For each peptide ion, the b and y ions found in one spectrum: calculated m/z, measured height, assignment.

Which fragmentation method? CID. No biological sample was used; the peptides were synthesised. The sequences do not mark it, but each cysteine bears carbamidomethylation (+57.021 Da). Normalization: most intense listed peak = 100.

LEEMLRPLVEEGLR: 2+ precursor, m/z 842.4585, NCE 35
pk 243.134 1 b2
pk 345.224 17 y3
pk 372.177 6 b3
pk 456.761 3 y8 2+
pk 474.267 24 y4
pk 503.217 3 b4
pk 534.812 1 y9 2+
pk 591.354 3 y10 2+
pk 603.310 5 y5
pk 616.301 3 b5
pk 656.874 42 y11 2+
pk 670.350 1 b11 2+
pk 698.861 2 b12 2+
pk 702.378 5 y6
pk 721.395 100 y12 2+
pk 755.403 3 b13 2+
pk 772.402 20 b6
pk 785.917 5 y13 2+
pk 815.462 5 y7
pk 912.515 73 y8
pk 982.539 5 b8
pk 1081.607 11 b9
pk 1210.650 32 b10
pk 1312.741 3 y11
pk 1339.693 30 b11
pk 1396.714 5 b12
pk 1509.798 13 b13

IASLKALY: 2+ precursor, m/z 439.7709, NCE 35
pk 182.081 19 y1
pk 185.128 34 b2
pk 272.160 3 b3
pk 295.165 2 y2
pk 347.710 2 y6 2+
pk 349.234 2 b7 2+
pk 366.202 1 y3
pk 385.245 2 b4
pk 494.297 8 y4
pk 513.340 3 b5
pk 584.377 3 b6
pk 607.381 6 y5
pk 694.413 100 y6
pk 697.461 31 b7
pk 765.451 13 y7

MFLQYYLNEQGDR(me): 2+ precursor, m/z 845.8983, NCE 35
pk 279.116 10 b2
pk 304.162 2 y2
pk 361.183 19 y3
pk 392.200 13 b3
pk 489.242 25 y4
pk 520.259 15 b4
pk 586.273 2 y9 2+
pk 618.284 29 y5
pk 650.302 12 y10 2+
pk 683.322 36 b5
pk 706.844 45 y11 2+
pk 732.327 95 y6
pk 780.378 6 y12 2+
pk 959.470 38 b7
pk 1008.474 100 y8
pk 1073.512 8 b8
pk 1171.538 76 y9
pk 1202.555 13 b9
pk 1299.596 22 y10
pk 1330.614 12 b10
pk 1387.635 3 b11
pk 1412.680 6 y11
pk 1502.662 5 b12

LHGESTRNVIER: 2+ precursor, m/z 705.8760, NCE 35
pk 251.150 34 b2
pk 308.172 9 b3
pk 391.201 2 b7 2+
pk 417.246 7 y3
pk 437.214 12 b4
pk 444.257 2 y7 2+
pk 448.223 4 b8 2+
pk 487.773 32 y8 2+
pk 497.757 16 b9 2+
pk 516.314 12 y4
pk 524.246 5 b5
pk 552.294 4 y9 2+
pk 554.299 4 b10 2+
pk 580.805 34 y10 2+
pk 618.820 16 b11 2+
pk 625.294 7 b6
pk 630.357 25 y5
pk 649.334 38 y11 2+
pk 781.395 12 b7
pk 786.458 2 y6
pk 887.506 5 y7
pk 895.438 12 b8
pk 974.538 18 y8
pk 994.506 14 b9
pk 1103.580 4 y9
pk 1107.591 20 b10
pk 1160.602 7 y10
pk 1236.633 100 b11

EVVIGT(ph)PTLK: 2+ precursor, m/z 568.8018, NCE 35
pk 229.118 15 b2
pk 260.197 10 y2
pk 320.159 2 y5 2+
pk 328.187 21 b3
pk 348.670 5 y6 2+
pk 361.245 11 y3
pk 405.212 10 y7 2+
pk 441.271 33 b4
pk 454.746 41 y8 2+
pk 458.297 7 y4
pk 498.292 10 b5
pk 504.280 26 y9 2+
pk 639.311 20 y5
pk 679.306 7 b6
pk 696.333 100 y6
pk 776.359 15 b7
pk 809.417 43 y7
pk 877.407 12 b8
pk 908.485 31 y8
pk 990.491 12 b9
pk 1007.554 5 y9

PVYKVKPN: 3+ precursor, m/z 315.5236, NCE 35
pk 133.061 3 y1
pk 197.128 26 b2
pk 229.142 27 y4 2+
pk 230.114 23 y2
pk 244.647 29 b4 2+
pk 293.190 9 y5 2+
pk 294.181 53 b5 2+
pk 358.208 36 y3
pk 360.192 18 b3
pk 374.721 59 y6 2+
pk 406.755 62 b7 2+
pk 424.255 100 y7 2+
pk 457.277 31 y4
pk 488.287 15 b4
pk 585.372 4 y5
pk 587.355 1 b5